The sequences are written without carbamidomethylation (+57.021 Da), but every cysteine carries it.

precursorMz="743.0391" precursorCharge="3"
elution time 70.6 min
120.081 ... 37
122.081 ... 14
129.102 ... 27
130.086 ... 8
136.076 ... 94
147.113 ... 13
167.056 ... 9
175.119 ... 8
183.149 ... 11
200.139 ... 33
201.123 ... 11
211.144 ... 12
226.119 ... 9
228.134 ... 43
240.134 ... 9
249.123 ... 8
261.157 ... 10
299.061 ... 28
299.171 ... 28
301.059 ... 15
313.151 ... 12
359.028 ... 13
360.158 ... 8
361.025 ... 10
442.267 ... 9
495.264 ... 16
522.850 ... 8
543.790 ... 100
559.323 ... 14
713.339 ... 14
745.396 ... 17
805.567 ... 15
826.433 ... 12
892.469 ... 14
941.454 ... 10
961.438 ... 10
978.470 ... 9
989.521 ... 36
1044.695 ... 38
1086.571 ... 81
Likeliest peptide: NLAFPTNYGYPPFWGQINK
Match confidence: weak, 50%
Runners-up: NIAFPTNYGYPPFWGQINK, weak, 50%
Precursor neutral mass: 2226.095 Da
Identified fragments under the best match: 120.081 -> Imm-F | 129.102 -> y1-H2O | 130.086 -> y1-NH3 | 136.076 -> Imm-Y | 147.113 -> y1 | 200.139 -> a2 | 228.134 -> b2 | 261.157 -> y2 | 299.171 -> b3 | 313.151 -> int(PTN) | 495.264 -> y8 2+ | 543.790 -> y9 2+ | 559.323 -> y5 | 713.339 -> int(PPFWGQ) | 745.396 -> y6 | 892.469 -> y7 | 961.438 -> b9-NH3 | 978.470 -> b9 | 989.521 -> y8 | 1086.571 -> y9

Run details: Peptides were generated by digestion with trypsin. Tandem mass spectra were obtained by HCD.